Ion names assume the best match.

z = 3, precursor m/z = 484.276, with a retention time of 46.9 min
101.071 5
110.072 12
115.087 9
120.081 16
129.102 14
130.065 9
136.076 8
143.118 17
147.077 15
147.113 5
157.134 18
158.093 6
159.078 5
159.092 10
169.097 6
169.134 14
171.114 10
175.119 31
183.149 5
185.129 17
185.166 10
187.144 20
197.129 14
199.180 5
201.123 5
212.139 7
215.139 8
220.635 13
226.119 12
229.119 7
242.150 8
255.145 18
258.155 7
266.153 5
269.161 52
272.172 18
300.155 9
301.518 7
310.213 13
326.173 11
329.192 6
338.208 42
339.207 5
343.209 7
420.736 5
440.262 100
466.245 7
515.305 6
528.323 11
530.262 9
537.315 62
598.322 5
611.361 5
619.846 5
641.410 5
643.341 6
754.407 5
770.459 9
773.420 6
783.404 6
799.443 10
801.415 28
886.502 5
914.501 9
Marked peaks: nothing assigned
Peptide call: unknown
Measured neutral mass: 1449.806 Da

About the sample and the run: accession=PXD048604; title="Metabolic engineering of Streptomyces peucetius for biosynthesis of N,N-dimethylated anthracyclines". This sample is of Streptomyces peucetius subsp. caesius origin. Proteins were subjected to digestion with trypsin. Tandem mass spectra were obtained on Q Exactive HF by means of HCD fragmentation.